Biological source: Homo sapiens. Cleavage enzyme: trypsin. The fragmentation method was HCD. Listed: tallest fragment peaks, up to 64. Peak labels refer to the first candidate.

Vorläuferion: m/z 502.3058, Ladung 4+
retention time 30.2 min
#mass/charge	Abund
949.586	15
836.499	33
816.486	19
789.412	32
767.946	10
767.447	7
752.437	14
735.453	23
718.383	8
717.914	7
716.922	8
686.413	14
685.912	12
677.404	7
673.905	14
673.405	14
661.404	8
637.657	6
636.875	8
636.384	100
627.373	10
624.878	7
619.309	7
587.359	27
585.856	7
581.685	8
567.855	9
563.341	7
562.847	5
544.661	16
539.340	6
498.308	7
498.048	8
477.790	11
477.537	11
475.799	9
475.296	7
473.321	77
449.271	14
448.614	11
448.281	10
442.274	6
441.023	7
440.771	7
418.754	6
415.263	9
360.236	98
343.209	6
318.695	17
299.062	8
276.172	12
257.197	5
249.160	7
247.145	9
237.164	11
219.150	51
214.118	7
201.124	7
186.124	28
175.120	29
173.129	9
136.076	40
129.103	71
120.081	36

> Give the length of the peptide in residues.
The peptide has 18 residues.

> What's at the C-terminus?
Arginine (R).

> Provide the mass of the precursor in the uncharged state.
Neutral mass = 4 × (m/z − 1.00728) = 2005.194 Da.

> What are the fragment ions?
mz,ion
175.120,y1
360.236,y3
473.321,y4
237.164,y4²⁺
636.384,y5
318.695,y5²⁺
735.453,y6
836.499,y7
418.754,y7²⁺
949.586,y8
475.296,y8²⁺
539.340,y9²⁺
567.855,y10²⁺
624.878,y11²⁺
673.405,y12²⁺
449.271,y12³⁺
716.922,y13²⁺
752.437,y14²⁺
816.486,y15²⁺
544.661,y15³⁺
587.359,y16³⁺
440.771,y16⁴⁺
477.537,y17⁴⁺
247.145,b2
661.404,b6
585.856,b11²⁺
685.912,b13²⁺
767.447,b14²⁺
343.209,y3-NH3
627.373,b12-H2O²⁺
677.404,b13-NH3²⁺
219.150,a2
498.048,precursor-NH3⁴⁺
173.129,internal TV-CO
186.124,internal GK
201.124,internal TV
257.197,internal KK
276.172,internal FK
120.081,immonium F
136.076,immonium Y
441.023,y16⁴⁺ M+1
477.790,y17⁴⁺ M+1
673.905,y12²⁺ M+1
686.413,b13²⁺ M+1
767.946,b14²⁺ M+1

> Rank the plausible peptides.
VFKKASPNGKLTVYLGKR (confidence 99%)